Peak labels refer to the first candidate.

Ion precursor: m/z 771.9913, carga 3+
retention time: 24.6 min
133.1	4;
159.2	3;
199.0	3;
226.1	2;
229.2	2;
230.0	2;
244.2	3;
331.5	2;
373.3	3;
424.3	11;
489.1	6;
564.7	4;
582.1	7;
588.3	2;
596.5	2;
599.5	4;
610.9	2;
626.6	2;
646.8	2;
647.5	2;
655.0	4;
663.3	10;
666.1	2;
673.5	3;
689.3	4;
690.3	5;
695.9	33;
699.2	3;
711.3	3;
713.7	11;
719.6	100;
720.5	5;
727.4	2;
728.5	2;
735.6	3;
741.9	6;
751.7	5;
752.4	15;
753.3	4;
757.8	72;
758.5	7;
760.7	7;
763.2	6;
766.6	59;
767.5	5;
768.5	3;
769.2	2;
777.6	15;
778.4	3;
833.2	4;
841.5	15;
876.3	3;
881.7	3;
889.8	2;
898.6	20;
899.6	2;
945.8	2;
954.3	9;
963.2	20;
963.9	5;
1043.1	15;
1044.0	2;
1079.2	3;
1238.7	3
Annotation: 424.3 = y_7++; 663.3 = y_11++; 777.6 = y_13++; 841.5 = y_14++; 898.6 = y_15++; 963.2 = y_16++; 1043.1 = y_17++; 695.9 = y_17+++; 159.2 = b_1+; 230.0 = b_2+; 876.3 = b_7+; 588.3 = y_4-NH3+; 713.7 = y_18-H2O+++ or y_18-NH3+++; 719.6 = y_18+++ or y_12++; 954.3 = y_16-H2O++ or y_16-NH3++
Sequence: [+43.0058]-DAC[+57.0215]ENKDIYGEEGQGNC[+57.0215]RR
Estimated confidence: 0.80
Neutral mass: 2312.952 Da

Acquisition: Sample species: Methylorubrum extorquens PA1. Sample conditions: strain: PA1; material: bacterial cells. Protease used: trypsin. Tandem mass spectra were obtained on Orbitrap Fusion by means of HCD fragmentation. Low-resolution MS/MS; allow 0.5 m/z on fragment masses.